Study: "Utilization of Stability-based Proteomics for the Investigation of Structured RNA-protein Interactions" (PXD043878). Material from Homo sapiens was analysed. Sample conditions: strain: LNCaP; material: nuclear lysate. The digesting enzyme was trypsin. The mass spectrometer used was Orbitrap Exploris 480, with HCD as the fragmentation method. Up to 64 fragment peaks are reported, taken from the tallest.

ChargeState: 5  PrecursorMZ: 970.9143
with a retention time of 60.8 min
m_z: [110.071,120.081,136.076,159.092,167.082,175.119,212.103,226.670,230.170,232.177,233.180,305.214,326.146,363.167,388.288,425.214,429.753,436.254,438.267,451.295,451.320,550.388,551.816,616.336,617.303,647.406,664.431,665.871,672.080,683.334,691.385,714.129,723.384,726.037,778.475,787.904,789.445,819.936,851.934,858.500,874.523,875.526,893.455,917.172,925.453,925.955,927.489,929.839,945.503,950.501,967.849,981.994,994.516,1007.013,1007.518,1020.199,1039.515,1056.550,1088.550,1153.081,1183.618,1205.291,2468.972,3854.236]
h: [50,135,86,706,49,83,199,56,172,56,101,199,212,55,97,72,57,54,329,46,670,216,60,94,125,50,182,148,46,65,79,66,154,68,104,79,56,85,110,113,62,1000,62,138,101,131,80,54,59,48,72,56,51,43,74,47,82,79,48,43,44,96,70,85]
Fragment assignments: {"y5+": 875.53, "imm W": 159.09, "y1+": 451.32, "y5++": 438.27, "y2+": 550.39, "int. PNN": 326.15, "cleaved tag": 305.21, "int. PN": 212.10, "y3+": 664.43, "b7++": 723.38, "b6++": 665.87, "imm F": 120.08, "b10++ 13C": 925.96, "y5-NH3+": 858.50, "b9++": 851.93, "y4+": 778.48, "b10++": 925.45, "b5++": 616.34, "imm Y": 136.08, "b8++": 787.90, "int. PNNV": 425.21, "b4++": 551.82, "y5-NH3++": 429.75, "b11++": 981.99, "b1+": 436.25, "y3-NH3+": 647.41, "b13++": 1088.55}
Assignment: (tmtpro)-MSM(ox)K(tmtpro)EVDEQM(ox)LNVQNK(tmtpro)NSSYFVEWIPNNVK(tmtpro)
Reliability: strong, 90%
Lower-ranked matches: (tmtpro)-M(ox)SMK(tmtpro)EVDEQM(ox)LNVQNK(tmtpro)NSSYFVEWIPNNVK(tmtpro) [very weak, 5%]
Mods: a TMTpro tag on the N-terminus, oxidation on M3, a TMTpro tag on K4, oxidation on M10, a TMTpro tag on K16 and a TMTpro tag on K30; Calculated mass: 4849.5235 Da; Precursor error: +2.4 ppm; Explained intensity: 67%; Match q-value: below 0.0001; Neutral mass: 4849.535 Da; Order not shown by the fragments: S2-K4, N12-V13, Q14-I25